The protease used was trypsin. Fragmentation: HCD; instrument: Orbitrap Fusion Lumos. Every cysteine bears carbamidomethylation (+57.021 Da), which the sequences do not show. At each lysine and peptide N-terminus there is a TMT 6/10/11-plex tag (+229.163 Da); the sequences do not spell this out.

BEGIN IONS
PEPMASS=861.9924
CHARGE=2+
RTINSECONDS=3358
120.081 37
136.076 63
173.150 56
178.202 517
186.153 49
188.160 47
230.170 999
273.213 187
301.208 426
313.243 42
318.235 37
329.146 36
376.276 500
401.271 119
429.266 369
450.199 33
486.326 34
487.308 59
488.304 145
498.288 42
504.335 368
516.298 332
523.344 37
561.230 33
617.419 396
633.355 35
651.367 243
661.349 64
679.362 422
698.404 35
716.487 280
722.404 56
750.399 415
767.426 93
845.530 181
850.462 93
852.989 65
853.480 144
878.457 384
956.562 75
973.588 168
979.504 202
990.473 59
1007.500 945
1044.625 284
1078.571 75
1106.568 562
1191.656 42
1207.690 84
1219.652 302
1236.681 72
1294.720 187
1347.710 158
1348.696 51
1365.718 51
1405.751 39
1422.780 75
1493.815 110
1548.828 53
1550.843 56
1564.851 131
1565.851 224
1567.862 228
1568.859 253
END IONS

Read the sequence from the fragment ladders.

The precursor ion (m/z 861.9924, charge 2+) has a neutral mass of 1721.970 Da.

From the C-terminus, the y series, with water plus one proton (19.018) as its origin:
y1 376.276: +357.258 = K(+229.16)
y2 504.335: +128.059 = Q
y3 617.419: +113.084 = L/I
y4 716.487: +99.068 = V
y5 845.530: +129.043 = E
y6 973.588: +128.058 = Q
y7 1044.625: +71.037 = A
y8 1207.690: +163.065 = Y
y9 1294.720: +87.030 = S
y10 1422.780: +128.060 = Q
MH+ exceeds the last y ion by 300.20, corresponding to A with the terminal +229.16

The b ladder begins at 1.007 (a proton) and is read from the N-terminus:
b1 301.208: +300.201 = A with the terminal +229.16
b2 429.266: +128.058 = Q
b3 516.298: +87.032 = S
b4 679.362: +163.064 = Y
b5 750.399: +71.037 = A
b6 878.457: +128.058 = Q
b7 1007.500: +129.043 = E
b8 1106.568: +99.068 = V
b9 1219.652: +113.084 = L/I
b10 1347.710: +128.058 = Q
From: last b ion; to: whole peptide (MH+ - H2O); difference: 357.26 = K(+229.16)

The peptide matched here is AQSYAQEVLQK; its mass is calculated as 1721.972 Da. The steps do not tell L from I, so the letters chosen there are not shown by the ladders.

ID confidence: very high
Peak annotations:
ion	m/z
imm Y	136.076
intact tag	230.170
a1	273.213
b1	301.208
int. AQE	329.146
y1	376.276
a2	401.271
b2	429.266
int. QSYA	450.199
y2-H2O	486.326
y2-NH3	487.308
a3	488.304
b3-H2O	498.288
y2	504.335
b3	516.298
y3	617.419
a4	651.367
b4-H2O	661.349
b4	679.362
y4	716.487
a5	722.404
b5	750.399
y5	845.530
a6	850.462
precursor-H2O++	852.989
precursor-NH3++	853.480
b6	878.457
y6-NH3	956.562
y6	973.588
a7	979.504
b7-NH3	990.473
b7	1007.500
y7	1044.625
a8	1078.571
b8	1106.568
a9	1191.656
y8	1207.690
b9	1219.652
y9	1294.720
b10	1347.710
y10-NH3	1405.751
y10	1422.780